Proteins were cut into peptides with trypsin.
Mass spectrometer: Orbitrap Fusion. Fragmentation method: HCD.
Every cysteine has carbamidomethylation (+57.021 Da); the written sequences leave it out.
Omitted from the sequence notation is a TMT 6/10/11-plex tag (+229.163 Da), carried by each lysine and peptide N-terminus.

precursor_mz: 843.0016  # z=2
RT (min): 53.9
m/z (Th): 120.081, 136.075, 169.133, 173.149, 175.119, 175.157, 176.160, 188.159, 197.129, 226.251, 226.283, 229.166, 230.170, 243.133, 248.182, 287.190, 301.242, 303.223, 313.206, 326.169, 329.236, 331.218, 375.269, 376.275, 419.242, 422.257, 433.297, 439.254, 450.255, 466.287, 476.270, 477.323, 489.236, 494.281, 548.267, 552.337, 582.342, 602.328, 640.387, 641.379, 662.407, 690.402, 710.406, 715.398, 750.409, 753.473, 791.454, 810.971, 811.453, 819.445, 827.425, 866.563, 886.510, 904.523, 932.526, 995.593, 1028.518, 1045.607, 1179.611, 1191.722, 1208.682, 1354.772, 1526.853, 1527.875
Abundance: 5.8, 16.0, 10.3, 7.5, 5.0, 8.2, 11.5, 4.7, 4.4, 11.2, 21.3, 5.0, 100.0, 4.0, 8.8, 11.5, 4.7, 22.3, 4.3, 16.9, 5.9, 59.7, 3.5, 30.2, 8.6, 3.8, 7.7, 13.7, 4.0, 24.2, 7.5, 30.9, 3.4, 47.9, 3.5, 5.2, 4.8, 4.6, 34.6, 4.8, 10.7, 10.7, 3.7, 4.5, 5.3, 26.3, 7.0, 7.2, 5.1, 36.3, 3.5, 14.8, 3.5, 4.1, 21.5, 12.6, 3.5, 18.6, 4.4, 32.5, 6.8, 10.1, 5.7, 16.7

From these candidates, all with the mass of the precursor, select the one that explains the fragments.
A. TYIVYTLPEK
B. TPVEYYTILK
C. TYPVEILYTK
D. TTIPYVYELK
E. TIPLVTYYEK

C, that is, TYPVEILYTK. Matches (b and y ions) = 5 for A, 5 for B, 15 for C, 4 for D and 3 for E.

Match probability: 99%
What each peak is: imm Y at 136.075 | int(PV-CO) at 169.133 | int(PV) at 197.129 | whole tag at 230.170 | int(EI) at 243.133 | a1+ at 303.223 | int(PVE) at 326.169 | b1+ at 331.218 | y1+ at 376.275 | int(PVEI) at 439.254 | a2+ at 466.287 | b2-H2O+ at 476.270 | y2+ at 477.323 | int(YPVE) at 489.236 | b2+ at 494.281 | int(PVEIL) at 552.337 | y3+ at 640.387 | a4+ at 662.407 | b4+ at 690.402 | int(PVEILY) at 715.398 | y4+ at 753.473 | a5+ at 791.454 | b5+ at 819.445 | y5+ at 866.563 | b6+ at 932.526 | y6+ at 995.593 | b7+ at 1045.607 | y8+ at 1191.722 | b8+ at 1208.682 | y9+ at 1354.772